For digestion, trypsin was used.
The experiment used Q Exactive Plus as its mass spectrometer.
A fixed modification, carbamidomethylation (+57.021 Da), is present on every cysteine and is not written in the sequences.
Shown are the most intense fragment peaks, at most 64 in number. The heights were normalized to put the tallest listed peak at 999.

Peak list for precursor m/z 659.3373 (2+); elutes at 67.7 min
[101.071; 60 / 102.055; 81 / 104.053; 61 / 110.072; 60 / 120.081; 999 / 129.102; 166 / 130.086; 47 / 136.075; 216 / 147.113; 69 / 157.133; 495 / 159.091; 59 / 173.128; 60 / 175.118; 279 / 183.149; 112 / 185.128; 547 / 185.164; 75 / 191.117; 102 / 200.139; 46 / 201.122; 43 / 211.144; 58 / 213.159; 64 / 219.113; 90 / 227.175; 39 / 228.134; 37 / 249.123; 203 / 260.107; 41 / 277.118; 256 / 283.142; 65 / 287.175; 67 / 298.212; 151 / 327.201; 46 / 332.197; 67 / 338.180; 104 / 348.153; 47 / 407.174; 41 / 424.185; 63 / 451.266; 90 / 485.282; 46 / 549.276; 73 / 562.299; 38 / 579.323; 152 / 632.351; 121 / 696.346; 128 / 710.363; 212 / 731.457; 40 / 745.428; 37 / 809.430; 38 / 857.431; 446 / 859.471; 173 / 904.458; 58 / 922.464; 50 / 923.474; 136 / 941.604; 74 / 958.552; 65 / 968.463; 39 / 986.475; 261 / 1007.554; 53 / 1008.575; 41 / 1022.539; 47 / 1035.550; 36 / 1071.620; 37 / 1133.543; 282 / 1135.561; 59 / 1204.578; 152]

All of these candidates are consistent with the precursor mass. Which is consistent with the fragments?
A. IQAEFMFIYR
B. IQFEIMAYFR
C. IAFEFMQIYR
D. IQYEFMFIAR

Answer: C
The number of matched b and y ions is 4 for A, 2 for B, 11 for C and 2 for D.

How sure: 0.99
Identified fragments: [(101.07, "imm Q"), (102.06, "imm E"), (104.05, "imm M"), (120.08, "imm F"), (136.08, "imm Y"), (157.13, "a2"), (175.12, "y1"), (185.13, "b2"), (191.12, "int AF-CO"), (219.11, "int AF"), (249.12, "int FE-CO"), (260.11, "int MQ"), (277.12, "int FE"), (332.20, "b3"), (338.18, "y2"), (348.15, "int AFE"), (407.17, "int FMQ"), (424.19, "int FEF"), (451.27, "y3"), (562.30, "y4-NH3"), (579.32, "y4"), (710.36, "y5"), (857.43, "y6"), (968.46, "y7-H2O"), (986.48, "y7"), (1133.54, "y8"), (1204.58, "y9")]